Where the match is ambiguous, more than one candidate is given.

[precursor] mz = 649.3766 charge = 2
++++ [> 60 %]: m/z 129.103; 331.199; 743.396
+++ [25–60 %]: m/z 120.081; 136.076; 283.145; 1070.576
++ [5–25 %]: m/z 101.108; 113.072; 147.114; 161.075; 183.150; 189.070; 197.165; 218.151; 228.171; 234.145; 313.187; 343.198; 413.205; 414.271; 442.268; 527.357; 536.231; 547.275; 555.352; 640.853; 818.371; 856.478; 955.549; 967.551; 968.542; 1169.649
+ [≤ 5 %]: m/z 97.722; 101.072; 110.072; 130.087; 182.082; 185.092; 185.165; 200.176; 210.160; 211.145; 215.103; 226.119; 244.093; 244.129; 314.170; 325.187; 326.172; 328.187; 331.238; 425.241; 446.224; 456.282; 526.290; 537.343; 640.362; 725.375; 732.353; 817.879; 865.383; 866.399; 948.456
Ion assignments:
| m/z | ion |
|---|---|
| 147.114 | y1 +K |
| 234.145 | y2 +S |
| 331.199 | y3 +P |
| 446.224 | y4 +D |
| 547.275 | y5 +T |
| 743.396 | y7 +PV |
| 856.478 | y8 +L |
| 955.549 | y9 +V |
| 1070.576 | y10 +D |
| 1169.649 | y11 +V |
| 228.171 | b2 +KV |
| 343.198 | b3 +D |
| 442.268 | b4 +V |
| 555.352 | b5 +L |
| 967.551 | b9 |
| 129.103 | y1-H2O |
| 130.087 | y1-NH3 |
| 313.187 | y3-H2O |
| 314.170 | y3-NH3 |
| 210.160 | b2-H2O |
| 211.145 | b2-NH3 |
| 325.187 | b3-H2O |
| 326.172 | b3-NH3 |
| 425.241 | b4-NH3 |
| 537.343 | b5-H2O |
| 101.108 | a1 |
| 200.176 | a2 |
| 414.271 | a4 |
| 527.357 | a5 |
| 185.092 | internal-PS |
| 215.103 | internal-VD |
| 328.187 | internal-DVL |
| 413.205 | internal-PVTD |
Best match: KVDVLPVTDPSK
Estimated confidence: 99%
Formula: C58H100N14O19
Precursor error: +7.5 ppm
Matched intensity: 70%
Bonds covered: 10 of 11
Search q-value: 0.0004
From protein: Calponin-homology (CH) domain-containing protein (NEMVEDRAFT_v1g239614, A7RNL3)
Residues: 1569-1580
Protein's organism: Nematostella vectensis
Neutral mass: 1296.739 Da
Specificity: one end was not made by the enzyme

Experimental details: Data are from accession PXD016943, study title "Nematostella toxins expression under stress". Sample organism: Nematostella vectensis. Sample conditions: material: whole polyps (3 females pooled); strain: North Carolina population; treatment: control (20 °C, normal conditions). The peptides result from digestion with trypsin. Precursors were fragmented using HCD; instrument: Q Exactive.